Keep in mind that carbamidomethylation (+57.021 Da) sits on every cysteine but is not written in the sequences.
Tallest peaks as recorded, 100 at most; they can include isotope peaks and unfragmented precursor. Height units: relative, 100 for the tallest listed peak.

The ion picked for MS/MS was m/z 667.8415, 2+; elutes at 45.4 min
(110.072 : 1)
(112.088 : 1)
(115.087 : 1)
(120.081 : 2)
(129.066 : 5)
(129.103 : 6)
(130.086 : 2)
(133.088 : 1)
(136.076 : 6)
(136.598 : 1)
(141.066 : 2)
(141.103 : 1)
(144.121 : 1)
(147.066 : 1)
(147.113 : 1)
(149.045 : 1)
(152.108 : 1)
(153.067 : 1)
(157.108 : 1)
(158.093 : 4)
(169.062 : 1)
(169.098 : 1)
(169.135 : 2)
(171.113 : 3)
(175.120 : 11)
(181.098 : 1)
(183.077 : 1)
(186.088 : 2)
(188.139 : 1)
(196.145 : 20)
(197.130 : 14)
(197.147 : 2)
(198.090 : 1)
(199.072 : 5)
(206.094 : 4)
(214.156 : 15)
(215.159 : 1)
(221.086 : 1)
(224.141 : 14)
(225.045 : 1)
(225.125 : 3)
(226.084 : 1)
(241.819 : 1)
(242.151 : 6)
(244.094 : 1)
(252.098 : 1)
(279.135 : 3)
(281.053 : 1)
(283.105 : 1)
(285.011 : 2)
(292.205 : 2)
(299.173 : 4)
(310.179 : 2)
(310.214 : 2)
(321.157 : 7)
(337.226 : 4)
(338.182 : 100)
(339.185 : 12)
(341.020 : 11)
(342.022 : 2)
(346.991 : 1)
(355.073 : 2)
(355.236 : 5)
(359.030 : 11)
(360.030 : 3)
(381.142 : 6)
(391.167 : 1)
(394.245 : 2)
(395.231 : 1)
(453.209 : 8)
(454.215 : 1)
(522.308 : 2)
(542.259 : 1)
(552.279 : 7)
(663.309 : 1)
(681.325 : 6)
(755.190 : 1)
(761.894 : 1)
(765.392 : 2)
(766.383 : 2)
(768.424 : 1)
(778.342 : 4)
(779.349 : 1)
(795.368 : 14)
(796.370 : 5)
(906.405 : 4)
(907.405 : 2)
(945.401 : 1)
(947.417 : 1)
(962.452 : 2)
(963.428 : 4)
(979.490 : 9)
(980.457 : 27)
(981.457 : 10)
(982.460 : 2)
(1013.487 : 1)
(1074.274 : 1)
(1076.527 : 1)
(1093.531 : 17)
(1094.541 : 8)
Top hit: QLLGQNEVDYR
Conf.: 99%
Mods: none | Elemental formula: C57H91N17O20 | Bond coverage: 8 of 10 | Order taken from the database: Q1-L2, G4-Q5
Interpreted peaks:
ion	m/z
imm(R-NH3)	112.088
imm(Y)	136.076
y1-H2O+	157.108
y1-NH3+	158.093
LG internal	171.113
y1+	175.120
GQ internal	186.088
a2+	214.156
a2+ M+1	215.159
b2-H2O+	224.141
b2-NH3+	225.125
NE-H2O internal	226.084
b2+	242.151
NE internal	244.094
LGQ internal	299.173
y2-NH3+	321.157
b3-H2O+	337.226
y2+	338.182
y2+ M+1	339.185
b3+	355.236
b4-H2O+	394.245
b4-NH3+	395.231
y3+	453.209
y3+ M+1	454.215
b5-H2O+	522.308
y4+	552.279
y5-H2O+	663.309
y5+	681.325
b7-H2O+	765.392
b7-NH3+	766.383
y6-NH3+	778.342
y6-NH3+ M+1	779.349
y6+	795.368
y6+ M+1	796.370
y7-NH3+	906.405
y7-NH3+ M+1	907.405
y8-NH3+	963.428
b9-H2O+	979.490
y8+	980.457
y8+ M+1	981.457
y8+ M+2	982.460
y9+	1093.531
y9+ M+1	1094.541

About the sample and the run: Organism: Homo sapiens. Precursor fragmentation: HCD.